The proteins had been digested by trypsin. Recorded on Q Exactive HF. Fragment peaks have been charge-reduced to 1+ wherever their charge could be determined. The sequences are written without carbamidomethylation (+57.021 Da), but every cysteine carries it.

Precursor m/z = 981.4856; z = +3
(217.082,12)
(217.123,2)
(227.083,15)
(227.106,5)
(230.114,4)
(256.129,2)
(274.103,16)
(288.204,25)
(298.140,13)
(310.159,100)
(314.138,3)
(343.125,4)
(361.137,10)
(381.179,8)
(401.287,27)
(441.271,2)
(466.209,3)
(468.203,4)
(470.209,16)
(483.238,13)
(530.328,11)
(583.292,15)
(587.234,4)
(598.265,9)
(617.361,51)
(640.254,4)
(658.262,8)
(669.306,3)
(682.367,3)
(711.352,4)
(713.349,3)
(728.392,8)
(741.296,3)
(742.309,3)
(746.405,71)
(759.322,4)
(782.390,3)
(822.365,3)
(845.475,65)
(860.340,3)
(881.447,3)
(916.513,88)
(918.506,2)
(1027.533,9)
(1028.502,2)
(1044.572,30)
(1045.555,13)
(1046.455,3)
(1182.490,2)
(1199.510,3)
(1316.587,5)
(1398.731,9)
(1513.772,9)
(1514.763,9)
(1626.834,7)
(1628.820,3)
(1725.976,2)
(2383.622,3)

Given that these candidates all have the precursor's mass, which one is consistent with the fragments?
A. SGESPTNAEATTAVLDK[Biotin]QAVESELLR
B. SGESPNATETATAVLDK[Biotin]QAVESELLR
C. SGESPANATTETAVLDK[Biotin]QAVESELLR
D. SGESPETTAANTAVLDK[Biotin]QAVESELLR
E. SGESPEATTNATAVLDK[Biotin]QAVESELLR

Answer E: SGESPEATTNATAVLDK[Biotin]QAVESELLR. Matching the b and y ions to the spectrum gives 14 for A, 14 for B, 14 for C, 15 for D and 17 for E.

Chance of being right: 90%
Peak labels: 217.082 (int. ES) | 274.103 (b3) | 288.204 (y2) | 298.140 (int. PEA) | 314.138 (int. ESP) | 343.125 (b4-H2O) | 361.137 (b4) | 401.287 (y3) | 470.209 (int. DK[Biotin]) | 483.238 (int. K[Biotin]Q) | 530.328 (y4) | 583.292 (int. LDK[Biotin]) | 587.234 (b6) | 598.265 (int. DK[Biotin]Q) | 617.361 (y5) | 640.254 (b7-H2O) | 658.262 (b7) | 669.306 (int. DK[Biotin]QA) | 711.352 (int. LDK[Biotin]Q) | 728.392 (y6-H2O) | 741.296 (b8-H2O) | 746.405 (y6) | 759.322 (b8) | 845.475 (y7) | 916.513 (y8) | 1027.533 (y9-NH3) | 1044.572 (y9) | 1199.510 (b13-H2O) | 1316.587 (b14) | 1398.731 (y10) | 1513.772 (y11) | 1626.834 (y12)